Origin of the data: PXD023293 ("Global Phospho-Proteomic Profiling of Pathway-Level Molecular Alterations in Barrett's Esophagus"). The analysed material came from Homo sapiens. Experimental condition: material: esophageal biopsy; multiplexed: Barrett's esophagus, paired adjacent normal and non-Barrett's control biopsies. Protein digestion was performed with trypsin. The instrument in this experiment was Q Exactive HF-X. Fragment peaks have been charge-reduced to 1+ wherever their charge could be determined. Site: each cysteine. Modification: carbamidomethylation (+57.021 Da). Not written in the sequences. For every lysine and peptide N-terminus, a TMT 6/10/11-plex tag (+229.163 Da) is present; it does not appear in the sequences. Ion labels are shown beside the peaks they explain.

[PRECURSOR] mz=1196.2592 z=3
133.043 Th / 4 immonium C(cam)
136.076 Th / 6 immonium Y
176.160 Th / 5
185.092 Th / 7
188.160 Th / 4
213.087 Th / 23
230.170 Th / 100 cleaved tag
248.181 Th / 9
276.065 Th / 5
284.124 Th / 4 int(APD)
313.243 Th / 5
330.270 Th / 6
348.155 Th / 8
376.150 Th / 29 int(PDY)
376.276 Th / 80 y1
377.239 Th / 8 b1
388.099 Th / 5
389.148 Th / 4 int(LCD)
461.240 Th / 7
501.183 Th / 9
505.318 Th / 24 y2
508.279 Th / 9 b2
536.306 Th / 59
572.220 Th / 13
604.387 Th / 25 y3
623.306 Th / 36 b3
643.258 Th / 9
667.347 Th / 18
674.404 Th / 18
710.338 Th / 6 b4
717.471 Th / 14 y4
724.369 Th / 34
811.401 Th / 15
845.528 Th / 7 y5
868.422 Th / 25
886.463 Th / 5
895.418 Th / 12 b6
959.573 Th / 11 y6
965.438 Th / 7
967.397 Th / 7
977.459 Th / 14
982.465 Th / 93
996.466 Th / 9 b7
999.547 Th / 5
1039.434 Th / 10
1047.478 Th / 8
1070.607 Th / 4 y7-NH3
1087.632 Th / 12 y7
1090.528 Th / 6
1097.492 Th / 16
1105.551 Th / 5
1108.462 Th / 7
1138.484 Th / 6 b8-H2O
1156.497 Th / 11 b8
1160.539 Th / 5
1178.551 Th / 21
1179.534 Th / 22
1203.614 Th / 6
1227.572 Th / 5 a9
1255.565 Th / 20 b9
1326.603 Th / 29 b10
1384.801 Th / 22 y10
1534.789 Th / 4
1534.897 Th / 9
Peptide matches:
1. FMN(deam)SGQTCVAPDYILCDPSIQNQIVEK, probability 0.99
Mods: deamidation on N3 | Formula: C150[13C]8H250N36[15N]2O50S3 | Monoisotopic mass: 3585.7559 Da | Error: -0.0 ppm | Backbone bonds with an ion: 17 of 26 | From protein: Aldehyde dehydrogenase, dimeric NADP-preferring (ALDH3A1, P30838) | Measured neutral mass: 3585.756 Da